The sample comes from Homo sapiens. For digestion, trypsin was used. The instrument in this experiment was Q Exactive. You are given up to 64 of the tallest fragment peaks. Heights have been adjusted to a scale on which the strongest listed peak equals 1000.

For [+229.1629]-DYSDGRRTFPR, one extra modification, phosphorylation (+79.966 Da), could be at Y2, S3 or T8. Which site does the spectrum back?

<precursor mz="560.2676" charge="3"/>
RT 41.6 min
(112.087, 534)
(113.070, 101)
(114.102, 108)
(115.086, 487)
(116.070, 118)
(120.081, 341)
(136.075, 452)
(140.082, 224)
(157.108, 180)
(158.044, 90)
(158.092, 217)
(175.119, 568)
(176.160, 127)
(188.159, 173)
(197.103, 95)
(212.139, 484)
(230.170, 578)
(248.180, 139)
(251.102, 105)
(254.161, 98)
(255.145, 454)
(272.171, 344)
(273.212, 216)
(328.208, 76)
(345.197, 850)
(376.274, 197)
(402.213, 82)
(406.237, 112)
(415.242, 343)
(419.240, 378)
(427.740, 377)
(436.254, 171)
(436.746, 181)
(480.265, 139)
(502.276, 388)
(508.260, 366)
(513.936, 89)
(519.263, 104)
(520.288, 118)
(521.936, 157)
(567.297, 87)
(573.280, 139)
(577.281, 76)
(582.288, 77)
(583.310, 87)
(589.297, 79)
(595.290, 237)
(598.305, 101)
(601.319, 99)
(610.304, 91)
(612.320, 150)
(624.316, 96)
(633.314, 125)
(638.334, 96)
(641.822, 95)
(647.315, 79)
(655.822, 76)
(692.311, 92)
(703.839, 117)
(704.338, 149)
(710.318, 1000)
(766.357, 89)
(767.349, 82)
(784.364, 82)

[+229.1629]-DYSDGRRT[+79.9663]FPR, modified at T8. It is T8, and not S3, that fits b3 at 595.290 and b4 at 710.318. Localization to T8 is in line with b2 at 508.260, b3 at 595.290 and b4 at 710.318; localization to Y2 is not.

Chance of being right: 99%
Peak assignments:
Imm-R-NH3 112.087
Imm-F 120.081
Imm-Y 136.075
y1-H2O 157.108
y1-NH3 158.092
y1 175.119
cleaved tag 230.170
YS internal 251.102
y2-H2O 254.161
y2-NH3 255.145
y2 272.171
b1 345.197
y3-NH3 402.213
y3 419.240
y7-H3PO4++ 436.254
a2 480.265
y4-H3PO4 502.276
b2 508.260
a3 567.297
b3-H2O 577.281
b3 595.290
b4-H2O 692.311
b4 710.318